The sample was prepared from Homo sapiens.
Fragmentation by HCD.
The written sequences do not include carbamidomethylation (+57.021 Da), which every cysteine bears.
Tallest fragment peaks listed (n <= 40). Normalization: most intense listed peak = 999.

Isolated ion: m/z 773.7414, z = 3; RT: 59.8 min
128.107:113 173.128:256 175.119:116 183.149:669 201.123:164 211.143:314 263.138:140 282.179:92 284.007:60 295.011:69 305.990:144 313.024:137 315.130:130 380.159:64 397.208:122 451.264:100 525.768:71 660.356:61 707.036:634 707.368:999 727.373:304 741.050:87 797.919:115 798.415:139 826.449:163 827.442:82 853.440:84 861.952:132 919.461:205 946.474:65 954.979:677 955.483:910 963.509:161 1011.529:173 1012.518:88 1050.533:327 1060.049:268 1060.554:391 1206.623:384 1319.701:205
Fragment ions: y1 +R at 175.119, y3 +YI at 451.264, y5 +FE at 727.373, y6 +V at 826.449, y7 +H at 963.509, y8 +S at 1050.533, y8++ at 525.768, y10 +GV at 1206.623, y11 +L at 1319.701, y11++ at 660.356, y13++ +FQ at 797.919, y14++ +Q at 861.952, y15++ +D at 919.461, y16++ +A at 954.979, y17++ +I at 1011.529, y18++ +P at 1060.049, y18+++ at 707.036, b2 +VT at 201.123, y7-NH3 at 946.474, y14-NH3++ at 853.440, b7-H2O at 707.368, a2 at 173.128, int PI-CO at 183.149, int PI at 211.143, int PIA at 282.179, int ADQ at 315.130, int PIAD at 397.208, y13++ iso1 at 798.415, y16++ iso1 at 955.483, y18++ iso1 at 1060.554
Candidates, best first:
  VTPIADQFQLGVSHVFEYIR, probability 0.99
Formula: C108H163N27O30; Theoretical neutral mass: 2318.2059 Da; Mass error: -1.5 ppm; Protein's organism: Homo sapiens; Precursor neutral mass: 2318.202 Da